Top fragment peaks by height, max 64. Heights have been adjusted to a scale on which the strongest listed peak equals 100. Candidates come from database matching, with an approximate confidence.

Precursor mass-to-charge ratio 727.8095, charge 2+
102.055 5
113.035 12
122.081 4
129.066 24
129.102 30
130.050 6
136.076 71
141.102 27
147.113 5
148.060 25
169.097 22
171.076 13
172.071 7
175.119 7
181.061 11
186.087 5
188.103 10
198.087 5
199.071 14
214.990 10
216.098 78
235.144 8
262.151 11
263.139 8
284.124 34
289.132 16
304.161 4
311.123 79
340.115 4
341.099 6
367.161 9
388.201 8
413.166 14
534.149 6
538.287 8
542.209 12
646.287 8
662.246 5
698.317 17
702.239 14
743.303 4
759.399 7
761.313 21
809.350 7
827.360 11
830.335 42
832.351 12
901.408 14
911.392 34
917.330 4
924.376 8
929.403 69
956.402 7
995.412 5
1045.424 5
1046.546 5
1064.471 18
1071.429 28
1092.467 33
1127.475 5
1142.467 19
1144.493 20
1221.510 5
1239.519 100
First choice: TNPADEEC(cam)KVYE (confidence 99%)
Theoretical neutral mass: 1453.6031 Da
Precursor error: +0.9 ppm
Explained intensity: 62%
Bond coverage: 10 of 11
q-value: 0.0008
What each peak is:
y1+: 148.060
y2+: 311.123
y4+: 538.287
y5+: 698.317
y6+: 827.360
y7+: 956.402
y8+: 1071.429
y9+: 1142.467
y10+: 1239.519
b2+: 216.098
b8+: 917.330
b9+: 1045.424
b10+: 1144.493
y1-H2O+: 130.050
y6-H2O+: 809.350
y10-H2O+: 1221.510
b2-H2O+: 198.087
b2-NH3+: 199.071
b4-NH3+: 367.161
b10-NH3+: 1127.475
a2+: 188.103
int(PA-CO): 141.102
int(PA): 169.097
int(VY-CO): 235.144
int(VY): 263.139
int(PAD): 284.124
int(C(cam)K): 289.132
int(C(cam)KV): 388.201
int(PADE): 413.166
int(DEEC(cam)): 534.149
int(PADEE): 542.209
int(PADEEC(cam)): 702.239
E immonium: 102.055
Y immonium: 136.076

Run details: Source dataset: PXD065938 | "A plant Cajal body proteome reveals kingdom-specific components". Sample species: Nicotiana benthamiana. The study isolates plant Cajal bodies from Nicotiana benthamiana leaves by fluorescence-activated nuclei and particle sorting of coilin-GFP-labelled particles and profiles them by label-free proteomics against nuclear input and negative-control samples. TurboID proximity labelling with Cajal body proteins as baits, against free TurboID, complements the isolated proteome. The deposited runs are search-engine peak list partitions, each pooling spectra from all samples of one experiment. Experimental condition: material: leaf; extract: streptavidin-enriched biotinylated proteins; treatment: biotin labelling; method: Q Exactive HF, top7; pooled peak list. For digestion, trypsin was used. Fragment peaks have been charge-reduced to 1+ wherever their charge could be determined.